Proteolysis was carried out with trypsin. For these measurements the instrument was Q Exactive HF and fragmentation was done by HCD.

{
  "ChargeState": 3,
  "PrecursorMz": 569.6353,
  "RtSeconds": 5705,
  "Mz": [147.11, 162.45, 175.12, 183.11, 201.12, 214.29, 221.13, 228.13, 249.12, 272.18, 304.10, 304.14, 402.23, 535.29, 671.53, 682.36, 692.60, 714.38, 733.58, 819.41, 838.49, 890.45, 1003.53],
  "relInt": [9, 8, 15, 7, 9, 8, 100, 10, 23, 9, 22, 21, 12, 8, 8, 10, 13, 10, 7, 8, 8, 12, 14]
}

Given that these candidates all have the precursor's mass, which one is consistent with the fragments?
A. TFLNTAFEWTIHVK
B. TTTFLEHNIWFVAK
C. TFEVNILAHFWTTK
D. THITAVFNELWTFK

Answer: C, TFEVNILAHFWTTK.

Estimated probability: 99%
Assigned peaks: a2 at 221.13, b2 at 249.12, y8 at 1003.53, y7 at 890.45, y5 at 682.36, NI internal at 228.13, y1 at 147.11, y4 at 535.29, y6 at 819.41